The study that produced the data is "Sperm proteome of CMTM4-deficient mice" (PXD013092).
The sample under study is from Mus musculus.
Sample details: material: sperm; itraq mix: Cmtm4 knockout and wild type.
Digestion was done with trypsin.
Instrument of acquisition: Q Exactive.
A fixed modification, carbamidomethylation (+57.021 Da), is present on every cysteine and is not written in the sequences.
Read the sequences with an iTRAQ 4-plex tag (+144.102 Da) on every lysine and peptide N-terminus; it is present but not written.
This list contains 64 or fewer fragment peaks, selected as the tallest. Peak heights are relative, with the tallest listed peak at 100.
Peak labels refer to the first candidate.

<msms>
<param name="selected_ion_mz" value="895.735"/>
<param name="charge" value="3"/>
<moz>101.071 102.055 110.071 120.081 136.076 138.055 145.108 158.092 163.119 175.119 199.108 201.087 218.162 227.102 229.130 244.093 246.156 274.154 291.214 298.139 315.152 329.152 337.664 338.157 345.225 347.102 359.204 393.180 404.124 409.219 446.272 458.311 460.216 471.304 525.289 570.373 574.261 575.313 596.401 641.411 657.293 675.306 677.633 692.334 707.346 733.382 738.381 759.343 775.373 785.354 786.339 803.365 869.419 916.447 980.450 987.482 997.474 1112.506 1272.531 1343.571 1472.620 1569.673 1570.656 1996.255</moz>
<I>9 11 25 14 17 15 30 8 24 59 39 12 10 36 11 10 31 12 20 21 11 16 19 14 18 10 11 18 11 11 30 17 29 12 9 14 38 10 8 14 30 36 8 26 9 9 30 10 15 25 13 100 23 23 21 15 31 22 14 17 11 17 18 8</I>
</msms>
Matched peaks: 101.071 [Q immonium] | 102.055 [E immonium] | 136.076 [Y immonium] | 145.108 [cleaved tag] | 158.092 [y1-NH3] | 175.119 [y1] | 199.108 [int. EP-CO] | 201.087 [int. AE] | 227.102 [int. EP] | 229.130 [y2-NH3] | 244.093 [int. EN] | 246.156 [y2] | 274.154 [b1] | 298.139 [int. AEP] | 347.102 [int. ACD] | 404.124 [int. CDQ] | 446.272 [y4] | 460.216 [b3] | 574.261 [b4] | 575.313 [y5] | 657.293 [b5-H2O] | 675.306 [b5] | 738.381 [y6] | 775.373 [a6] | 785.354 [b6-H2O] | 786.339 [b6-NH3] | 803.365 [b6] | 869.419 [y7] | 916.447 [b7] | 980.450 [y8-NH3] | 987.482 [b8] | 997.474 [y8] | 1112.506 [y9] | 1272.531 [y10] | 1343.571 [y11] | 1472.620 [y12] | 1569.673 [y13]
What it could be: {"EGENTQIAEPEACDQMYESLAR": "99%"}
Calculated monoisotopic mass: 2684.1816 Da | Intensity explained: 69% | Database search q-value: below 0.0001 | Measured neutral mass: 2684.183 Da | Order taken from the database: G2-E3, S19-L20